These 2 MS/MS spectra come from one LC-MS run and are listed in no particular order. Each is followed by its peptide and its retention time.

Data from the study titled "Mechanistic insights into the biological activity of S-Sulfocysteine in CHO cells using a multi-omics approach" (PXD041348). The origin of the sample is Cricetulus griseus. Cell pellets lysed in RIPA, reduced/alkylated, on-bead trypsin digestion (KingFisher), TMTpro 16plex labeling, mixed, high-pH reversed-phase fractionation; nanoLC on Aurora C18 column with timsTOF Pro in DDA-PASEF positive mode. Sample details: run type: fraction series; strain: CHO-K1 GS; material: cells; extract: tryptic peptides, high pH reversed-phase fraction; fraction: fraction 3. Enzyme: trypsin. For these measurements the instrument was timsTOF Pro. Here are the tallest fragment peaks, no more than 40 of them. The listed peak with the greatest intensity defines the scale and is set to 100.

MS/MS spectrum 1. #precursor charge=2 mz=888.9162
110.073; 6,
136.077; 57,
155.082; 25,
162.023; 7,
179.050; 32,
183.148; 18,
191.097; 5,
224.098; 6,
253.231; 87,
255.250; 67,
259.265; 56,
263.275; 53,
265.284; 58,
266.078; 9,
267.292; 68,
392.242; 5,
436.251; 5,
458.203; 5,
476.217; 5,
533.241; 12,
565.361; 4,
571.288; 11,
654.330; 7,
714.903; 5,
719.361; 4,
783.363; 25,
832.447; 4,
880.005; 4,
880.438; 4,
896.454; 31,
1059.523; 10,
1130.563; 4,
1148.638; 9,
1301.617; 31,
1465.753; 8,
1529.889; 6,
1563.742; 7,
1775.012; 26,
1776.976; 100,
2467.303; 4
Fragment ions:
136.077	imm. Y
179.050	y_1
266.078	y_2
436.251	b_1
458.203	y_4-H2O
476.217	y_4
533.241	y_5
654.330	b_3
783.363	b_4
896.454	b_5
1059.523	b_6
1130.563	b_7
1301.617	b_9
Interpretation: (tmtpro)-MM(ox)AEIYANGPISC(cam)
Certainty: 90%
Could also be: (tmtpro)-M(ox)MAEIYANGPISC(cam) (prob. 5%)
These differ only in where the modification sits.
tR = 114.9 min

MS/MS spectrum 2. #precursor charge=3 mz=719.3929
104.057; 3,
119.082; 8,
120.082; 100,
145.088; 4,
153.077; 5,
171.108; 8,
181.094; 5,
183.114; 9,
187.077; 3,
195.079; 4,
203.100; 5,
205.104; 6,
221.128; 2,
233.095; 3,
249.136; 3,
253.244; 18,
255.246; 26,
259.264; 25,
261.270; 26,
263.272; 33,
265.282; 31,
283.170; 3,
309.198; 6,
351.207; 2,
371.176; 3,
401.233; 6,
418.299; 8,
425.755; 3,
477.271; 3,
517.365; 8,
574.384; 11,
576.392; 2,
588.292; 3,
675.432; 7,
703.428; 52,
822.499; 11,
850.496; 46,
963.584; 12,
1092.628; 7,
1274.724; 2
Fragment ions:
120.082	imm. F
418.299	b_1
477.271	y_4
517.365	b_2
574.384	b_3
675.432	a_4
703.428	b_4
822.499	a_5
850.496	b_5
963.584	b_6
1092.628	b_7
1274.724	b_9-H2O
Interpretation: (tmtpro)-LVGEFLEVTC(cam)INPTFI
Certainty: 99%
tR = 176.0 min